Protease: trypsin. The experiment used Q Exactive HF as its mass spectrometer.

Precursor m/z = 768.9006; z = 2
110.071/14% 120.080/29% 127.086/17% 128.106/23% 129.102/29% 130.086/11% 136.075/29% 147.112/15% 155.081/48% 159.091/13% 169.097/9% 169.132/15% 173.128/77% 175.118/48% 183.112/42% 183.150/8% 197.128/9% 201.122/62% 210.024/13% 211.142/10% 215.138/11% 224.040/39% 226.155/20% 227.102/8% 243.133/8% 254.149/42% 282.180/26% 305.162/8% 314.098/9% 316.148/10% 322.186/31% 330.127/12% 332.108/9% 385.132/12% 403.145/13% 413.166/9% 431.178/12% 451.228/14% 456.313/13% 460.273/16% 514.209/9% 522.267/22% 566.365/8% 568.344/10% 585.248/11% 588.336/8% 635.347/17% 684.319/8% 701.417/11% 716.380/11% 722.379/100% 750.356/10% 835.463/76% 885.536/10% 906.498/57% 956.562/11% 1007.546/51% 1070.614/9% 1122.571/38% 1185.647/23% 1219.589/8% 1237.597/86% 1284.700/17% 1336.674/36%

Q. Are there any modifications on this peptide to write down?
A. No reportable modification.

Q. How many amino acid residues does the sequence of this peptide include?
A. 14 amino acid residues.

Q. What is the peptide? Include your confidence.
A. VTVDDTAISLAEFR
Confidence in the match: 99%
Also possible: nothing close

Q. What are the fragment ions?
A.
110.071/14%[?] 120.080/29%[F immonium] 127.086/17%[?] 128.106/23%[?] 129.102/29%[?] 130.086/11%[?] 136.075/29%[?] 147.112/15%[?] 155.081/48%[?] 159.091/13%[?] 169.097/9%[?] 169.132/15%[?] 173.128/77%[a2] 175.118/48%[y1] 183.112/42%[b2-H2O] 183.150/8%[?] 197.128/9%[?] 201.122/62%[b2] 210.024/13%[?] 211.142/10%[?] 215.138/11%[?] 224.040/39%[?] 226.155/20%[?] 227.102/8%[?] 243.133/8%[?] 254.149/42%[?] 282.180/26%[b3-H2O] 305.162/8%[y2-NH3] 314.098/9%[internal DDT-H2O] 316.148/10%[internal TVD] 322.186/31%[y2] 330.127/12%[internal VDD] 332.108/9%[internal DDT] 385.132/12%[?] 403.145/13%[internal DDTA] 413.166/9%[?] 431.178/12%[internal TVDD] 451.228/14%[y3] 456.313/13%[?] 460.273/16%[?] 514.209/9%[?] 522.267/22%[y4] 566.365/8%[?] 568.344/10%[?] 585.248/11%[?] 588.336/8%[?] 635.347/17%[y5] 684.319/8%[b7-H2O] 701.417/11%[?] 716.380/11%[?] 722.379/100%[y6] 750.356/10%[?] 835.463/76%[y7] 885.536/10%[?] 906.498/57%[y8] 956.562/11%[?] 1007.546/51%[y9] 1070.614/9%[?] 1122.571/38%[y10] 1185.647/23%[?] 1219.589/8%[y11-H2O] 1237.597/86%[y11] 1284.700/17%[?] 1336.674/36%[y12]
Looks chimeric with: GPVVDNAALLQALEK/2 at m/z 769.44, with y1 (147.112), b2 (155.081), b3 (254.149), y4 (460.273), y5 (588.336), y6 (701.417), y8 (885.536), y10 (1070.614), y11 (1185.647)